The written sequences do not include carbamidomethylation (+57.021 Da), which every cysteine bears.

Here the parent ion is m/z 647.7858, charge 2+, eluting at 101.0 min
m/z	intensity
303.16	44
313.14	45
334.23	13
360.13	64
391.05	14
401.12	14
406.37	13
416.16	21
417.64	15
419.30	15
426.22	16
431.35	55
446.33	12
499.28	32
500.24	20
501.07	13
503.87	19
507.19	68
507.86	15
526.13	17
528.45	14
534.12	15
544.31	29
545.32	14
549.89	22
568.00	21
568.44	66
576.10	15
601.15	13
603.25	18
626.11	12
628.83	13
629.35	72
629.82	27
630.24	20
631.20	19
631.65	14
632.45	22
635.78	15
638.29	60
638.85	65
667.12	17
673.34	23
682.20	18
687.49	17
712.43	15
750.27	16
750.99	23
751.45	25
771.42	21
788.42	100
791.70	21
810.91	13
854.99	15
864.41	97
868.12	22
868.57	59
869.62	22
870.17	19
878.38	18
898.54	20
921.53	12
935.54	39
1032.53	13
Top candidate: (+27.99)-MEAFDELQQR (prob. 90%)
Intensity explained: 40%
Source protein: Uncharacterized protein (AB1Y20_021636, A0AB34JJA2)
Precursor neutral mass: 1293.557 Da
Order not shown by the fragments: Q9-R10
Fragment ions:
y2: 303.16
b3: 360.13
y3: 431.35
y8++: 503.87
b4: 507.19
y4: 544.31
y4 isotope: 545.32
y9++: 568.44
precursor-H2O++: 638.85
y5: 673.34
y6-NH3: 771.42
y6: 788.42
b7: 864.41
y7: 935.54

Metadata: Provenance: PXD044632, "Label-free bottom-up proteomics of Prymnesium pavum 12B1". Sample from Prymnesium parvum. Experimental condition: strain: 12B1; material: lyophilized cell pellet; extract: tryptic peptides (urea/SDS lysate). Proteolysis: trypsin. Measured on Orbitrap Fusion (CID). Low-resolution MS/MS; allow 0.5 m/z on fragment masses.